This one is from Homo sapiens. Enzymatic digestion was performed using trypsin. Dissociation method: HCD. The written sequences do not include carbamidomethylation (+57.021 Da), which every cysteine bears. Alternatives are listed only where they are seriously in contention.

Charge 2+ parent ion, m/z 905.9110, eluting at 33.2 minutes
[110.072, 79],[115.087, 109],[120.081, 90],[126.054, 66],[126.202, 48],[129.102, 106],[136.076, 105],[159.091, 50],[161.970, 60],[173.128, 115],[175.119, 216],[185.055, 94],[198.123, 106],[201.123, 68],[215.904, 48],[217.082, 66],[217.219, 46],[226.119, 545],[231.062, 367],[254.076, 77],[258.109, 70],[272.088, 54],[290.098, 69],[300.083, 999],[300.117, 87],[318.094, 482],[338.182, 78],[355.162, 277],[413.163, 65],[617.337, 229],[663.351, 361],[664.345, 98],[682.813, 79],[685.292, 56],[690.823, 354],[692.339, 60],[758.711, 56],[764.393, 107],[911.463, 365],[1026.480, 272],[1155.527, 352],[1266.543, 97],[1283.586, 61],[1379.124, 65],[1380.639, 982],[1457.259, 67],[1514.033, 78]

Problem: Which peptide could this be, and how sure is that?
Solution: N(deam)DSIPQEDFTPEVYR (very strong, 99%)

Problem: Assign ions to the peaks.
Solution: 175.12 is y1, 338.18 is y2, 663.35 is y5, 764.39 is y6, 911.46 is y7, 1026.48 is y8, 1155.53 is y9, 1283.59 is y10, 1380.64 is y11, 690.82 is y11++, 231.06 is b2, 318.09 is b3, 1266.54 is y10-NH3, 300.08 is b3-H2O, 413.16 is b4-H2O, 290.10 is a3, 173.13 is int SI-CO, 198.12 is int PQ-CO, 201.12 is int SI, 226.12 is int PQ, 258.11 is int QE, 355.16 is int PQE, 120.08 is imm. F, 136.08 is imm. Y